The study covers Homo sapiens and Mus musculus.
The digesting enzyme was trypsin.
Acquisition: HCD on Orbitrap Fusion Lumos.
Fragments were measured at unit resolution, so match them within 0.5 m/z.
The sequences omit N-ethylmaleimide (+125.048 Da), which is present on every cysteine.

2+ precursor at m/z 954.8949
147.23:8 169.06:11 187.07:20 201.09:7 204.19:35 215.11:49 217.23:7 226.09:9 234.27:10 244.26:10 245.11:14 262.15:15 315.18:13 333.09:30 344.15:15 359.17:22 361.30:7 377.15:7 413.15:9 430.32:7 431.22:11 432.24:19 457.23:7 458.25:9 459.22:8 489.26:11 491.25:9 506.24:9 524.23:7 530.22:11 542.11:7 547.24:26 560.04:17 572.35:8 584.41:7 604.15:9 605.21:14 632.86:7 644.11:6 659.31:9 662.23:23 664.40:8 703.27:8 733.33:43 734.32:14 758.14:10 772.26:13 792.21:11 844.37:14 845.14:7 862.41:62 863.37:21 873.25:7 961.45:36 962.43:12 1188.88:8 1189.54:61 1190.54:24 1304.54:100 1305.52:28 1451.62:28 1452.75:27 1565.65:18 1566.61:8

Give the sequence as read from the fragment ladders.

The uncharged mass of the precursor at m/z 954.8949 (2+) is 1907.775 Da.

Beginning at water plus a proton (19.018), read the y ions from the C-terminus:
y1 147.23: +128.21 = K/Q
y2 204.19: +56.96 = G
y3 333.09: +128.90 = E
y4 432.24: +99.15 = V
y5 547.24: +115.00 = D
y6 662.23: +114.99 = D
y7 733.33: +71.10 = A
y8 862.41: +129.08 = E
y9 961.45: +99.04 = V
y10 1189.54: +228.09 = C(+125.05)
y11 1304.54: +115.00 = D
y12 1451.62: +147.08 = F
y13 1565.65: +114.03 = N
MH+ minus the last y ion: 343.13 = perhaps C(+125.05) + D (order unknown)

Here is the b series, read from the N-terminus and starting from a proton (1.007):
b2 215.11: +214.10 = perhaps D + V, or L/I + T (order unknown)
b3 344.15: +129.04 = E
b4 458.25: +114.10 = N
b5 605.21: +146.96 = F

Reading, N- to C-terminus: [214.10 Da]ENFDCVEADDVEG(K/Q) (unresolved stretches are given as masses).

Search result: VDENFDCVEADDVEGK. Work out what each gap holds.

The gap of 214.10 is VD, calculated 214.095.
Total: 1907.773 Da calculated, 1907.775 Da from the precursor.

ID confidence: 0.99
Assigned peaks:
147.23: y1
187.07: a2 or y2-17
204.19: y2
215.11: b2
315.18: y3-18
333.09: y3
344.15: b3
430.32: a4
432.24: y4
458.25: b4
530.22: y5-17
547.24: y5
605.21: b5
662.23: y6
703.27: b6-17
733.33: y7
734.32: y7 M+1
844.37: y8-18
862.41: y8
863.37: y8 M+1
961.45: y9
962.43: y9 M+1
1189.54: y10
1190.54: y10 M+1
1304.54: y11
1305.52: y11 M+1
1451.62: y12
1452.75: y12 M+1
1565.65: y13
1566.61: y13 M+1